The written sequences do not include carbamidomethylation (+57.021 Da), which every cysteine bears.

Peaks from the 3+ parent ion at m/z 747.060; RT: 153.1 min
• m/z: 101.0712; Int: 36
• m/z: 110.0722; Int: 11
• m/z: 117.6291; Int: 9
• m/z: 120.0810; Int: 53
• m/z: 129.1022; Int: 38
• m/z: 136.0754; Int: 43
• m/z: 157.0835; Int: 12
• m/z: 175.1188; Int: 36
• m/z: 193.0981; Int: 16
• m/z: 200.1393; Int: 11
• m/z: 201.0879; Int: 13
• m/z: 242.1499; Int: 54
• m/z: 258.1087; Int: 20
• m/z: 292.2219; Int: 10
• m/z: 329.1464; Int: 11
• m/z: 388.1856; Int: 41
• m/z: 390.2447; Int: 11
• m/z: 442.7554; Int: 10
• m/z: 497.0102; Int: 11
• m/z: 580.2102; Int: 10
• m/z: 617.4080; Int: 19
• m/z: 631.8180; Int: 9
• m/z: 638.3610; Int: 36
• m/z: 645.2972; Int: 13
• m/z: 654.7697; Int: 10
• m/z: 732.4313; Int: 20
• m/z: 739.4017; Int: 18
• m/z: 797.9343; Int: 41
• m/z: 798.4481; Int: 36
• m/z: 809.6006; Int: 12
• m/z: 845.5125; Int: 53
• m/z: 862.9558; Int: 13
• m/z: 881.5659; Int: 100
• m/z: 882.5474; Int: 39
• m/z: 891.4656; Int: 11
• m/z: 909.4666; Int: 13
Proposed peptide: (-17.03)-QYLQEVGYTDTILDVKSKR (prob. 90%)
Chemical formula: C100H159N25O33; Share of listed intensity explained: 41%; From protein: Striatin (STRN, O43815); Order not shown by the fragments: Q1-L3, Q4-E5, V6-Y8, T9-I12, V15-K16, S17-K18
Identified fragments: imm. Q 101.0712, imm. Y 136.0754, y1 175.1188, b3 388.1856, y3 390.2447, y5 617.4080, y11 2+ 638.3610, b5 645.2972, y6 732.4313, y13-H2O 2+ 739.4017, y14 2+ 797.9343, y7 845.5125

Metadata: Sample species: Homo sapiens. The study maps proteome changes in primary human peripheral blood mononuclear cells after inflammatory stimulation and after treatment of activated cells with the glucocorticoid dexamethasone. This dataset holds the nuclear protein fraction of stimulated, dexamethasone-treated cells from three donors, each split into four fractions and measured twice. The protease used was trypsin. Note that fragmentation was by HCD.